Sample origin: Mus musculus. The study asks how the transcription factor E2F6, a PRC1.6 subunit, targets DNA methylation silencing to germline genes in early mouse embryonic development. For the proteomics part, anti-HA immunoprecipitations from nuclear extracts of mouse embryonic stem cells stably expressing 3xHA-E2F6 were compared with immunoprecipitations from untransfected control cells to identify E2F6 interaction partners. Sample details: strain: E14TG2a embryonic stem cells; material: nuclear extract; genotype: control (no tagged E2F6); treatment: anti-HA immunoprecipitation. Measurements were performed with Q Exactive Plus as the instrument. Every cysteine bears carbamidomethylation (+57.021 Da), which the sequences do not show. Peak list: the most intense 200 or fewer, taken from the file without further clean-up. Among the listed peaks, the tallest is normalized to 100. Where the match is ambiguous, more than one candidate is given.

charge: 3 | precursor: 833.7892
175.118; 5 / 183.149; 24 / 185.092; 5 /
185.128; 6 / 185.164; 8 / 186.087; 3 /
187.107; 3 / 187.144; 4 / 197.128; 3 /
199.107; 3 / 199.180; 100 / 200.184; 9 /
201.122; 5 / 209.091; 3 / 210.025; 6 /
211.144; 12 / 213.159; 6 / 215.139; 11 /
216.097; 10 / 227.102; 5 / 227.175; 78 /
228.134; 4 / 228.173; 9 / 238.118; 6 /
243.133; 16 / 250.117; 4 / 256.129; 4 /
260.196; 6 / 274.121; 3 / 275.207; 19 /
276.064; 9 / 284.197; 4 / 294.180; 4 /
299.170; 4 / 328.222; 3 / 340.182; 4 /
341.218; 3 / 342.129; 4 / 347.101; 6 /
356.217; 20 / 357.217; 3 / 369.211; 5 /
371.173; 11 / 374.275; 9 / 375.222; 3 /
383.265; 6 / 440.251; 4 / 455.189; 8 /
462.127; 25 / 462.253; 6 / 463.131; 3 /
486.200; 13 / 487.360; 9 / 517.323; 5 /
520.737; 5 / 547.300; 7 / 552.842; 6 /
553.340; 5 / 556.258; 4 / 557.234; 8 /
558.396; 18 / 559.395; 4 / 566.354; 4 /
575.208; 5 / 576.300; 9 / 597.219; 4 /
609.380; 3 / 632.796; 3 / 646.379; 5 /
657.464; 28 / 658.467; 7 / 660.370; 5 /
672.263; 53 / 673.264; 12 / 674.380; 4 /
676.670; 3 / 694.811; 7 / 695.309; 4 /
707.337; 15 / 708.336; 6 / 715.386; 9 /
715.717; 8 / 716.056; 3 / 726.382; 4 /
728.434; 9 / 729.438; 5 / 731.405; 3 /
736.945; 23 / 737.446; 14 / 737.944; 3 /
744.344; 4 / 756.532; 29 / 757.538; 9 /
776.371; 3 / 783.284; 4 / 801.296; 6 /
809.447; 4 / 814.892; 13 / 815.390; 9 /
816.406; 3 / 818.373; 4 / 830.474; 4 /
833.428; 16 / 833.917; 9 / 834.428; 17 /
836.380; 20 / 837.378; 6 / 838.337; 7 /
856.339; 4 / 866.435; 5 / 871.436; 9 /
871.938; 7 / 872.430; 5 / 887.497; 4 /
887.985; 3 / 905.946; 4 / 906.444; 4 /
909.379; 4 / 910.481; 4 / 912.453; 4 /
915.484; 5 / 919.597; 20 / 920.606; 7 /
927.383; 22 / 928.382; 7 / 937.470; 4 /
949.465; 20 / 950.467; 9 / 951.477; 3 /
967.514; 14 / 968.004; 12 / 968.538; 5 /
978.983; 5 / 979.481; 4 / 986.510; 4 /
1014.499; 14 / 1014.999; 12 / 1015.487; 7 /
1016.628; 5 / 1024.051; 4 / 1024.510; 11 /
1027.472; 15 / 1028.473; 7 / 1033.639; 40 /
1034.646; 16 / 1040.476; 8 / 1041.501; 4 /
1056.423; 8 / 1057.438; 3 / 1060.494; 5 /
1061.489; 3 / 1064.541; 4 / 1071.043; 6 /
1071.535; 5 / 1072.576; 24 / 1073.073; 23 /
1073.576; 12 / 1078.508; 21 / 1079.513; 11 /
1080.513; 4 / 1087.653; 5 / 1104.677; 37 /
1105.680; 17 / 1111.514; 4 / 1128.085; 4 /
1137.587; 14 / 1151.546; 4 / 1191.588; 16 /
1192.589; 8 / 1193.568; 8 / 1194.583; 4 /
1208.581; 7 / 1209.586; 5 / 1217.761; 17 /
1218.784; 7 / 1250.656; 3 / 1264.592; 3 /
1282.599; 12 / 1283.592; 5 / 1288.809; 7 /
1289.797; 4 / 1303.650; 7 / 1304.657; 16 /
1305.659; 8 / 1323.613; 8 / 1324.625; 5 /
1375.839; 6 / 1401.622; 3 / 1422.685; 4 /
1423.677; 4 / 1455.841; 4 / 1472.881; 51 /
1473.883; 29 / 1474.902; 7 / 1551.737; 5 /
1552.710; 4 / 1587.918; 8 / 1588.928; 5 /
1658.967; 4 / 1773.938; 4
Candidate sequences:
#1 LLEPICDADPSALANYVVALVKK, probability 99%
Chemical formula: C113H187N27O34S
Calculated mass: 2498.3454 Da
Error: +0.1 ppm
Explained intensity: 62%
Backbone bonds with an ion: 19 of 22
Source protein: RNA-binding protein 27 (Rbm27, Q5SFM8)
Neutral mass: 2498.346 Da
Residues the ladder does not order: D7-A8
Matched peaks: 183.149 (internal PI-CO) | 185.092 (internal PS) | 185.128 (internal AL) | 185.164 (internal LV-CO) | 186.087 (internal AN) | 199.107 (internal EP-CO) | 199.180 (a2) | 200.184 (a2 isotope) | 209.091 (internal EP-H2O) | 211.144 (internal PI) | 213.159 (internal LV) | 215.139 (internal LE-CO) | 227.102 (internal EP) | 227.175 (b2) | 228.173 (internal VK) | 238.118 (internal PSA-H2O) | 243.133 (internal LE) | 256.129 (internal PSA) | 274.121 (internal IC) | 275.207 (y2) | 276.064 (internal CD) | 284.197 (internal VAL) | 299.170 (internal LAN) | 328.222 (a3) | 340.182 (internal LEP) | 347.101 (internal CDA) | 356.217 (b3) | 357.217 (b3 isotope) | 369.211 (internal PSAL) | 371.173 (internal PIC) | 374.275 (y3) | 383.265 (internal VVAL) | 440.251 (internal PSALA) | 462.127 (internal CDAD) | 463.131 (internal CDAD isotope) | 486.200 (internal PICD) | 487.360 (y4) | 517.323 (y9++) | 552.842 (y10++) | 553.340 (y10++ isotope) | 557.234 (internal PICDA) | 558.396 (y5) | 559.395 (y5 isotope) | 566.354 (b5) | 609.380 (y11++) | 657.464 (y6) | 658.467 (y6 isotope) | 672.263 (internal PICDAD) | 673.264 (internal PICDAD isotope) | 715.386 (y20+++) | 715.717 (y20+++ isotope) | 716.056 (y20+++ 2nd isotope) | 726.382 (b6) | 728.434 (y14-NH3++) | 736.945 (y14++) | 737.446 (y14++ isotope) | 737.944 (y14++ 2nd isotope) | 756.532 (y7) | 757.538 (y7 isotope) | 887.497 (y17++) | 887.985 (y17++ isotope) | 912.453 (b8) | 919.597 (y8) | 920.606 (y8 isotope) | 967.514 (y18++) | 968.004 (y18++ isotope) | 1024.051 (y19++) | 1027.472 (b9) | 1028.473 (b9 isotope) | 1033.639 (y9) | 1034.646 (y9 isotope) | 1072.576 (y20++) | 1073.073 (y20++ isotope) | 1073.576 (y20++ 2nd isotope) | 1087.653 (y10-NH3) | 1104.677 (y10) | 1105.680 (y10 isotope) | 1128.085 (y21-H2O++) | 1217.761 (y11) | 1218.784 (y11 isotope) | 1264.592 (b12-H2O) | 1282.599 (b12) | 1283.592 (b12 isotope) | 1288.809 (y12) | 1289.797 (y12 isotope) | 1375.839 (y13) | 1472.881 (y14) | 1473.883 (y14 isotope) | 1474.902 (y14 2nd isotope) | 1587.918 (y15) | 1588.928 (y15 isotope)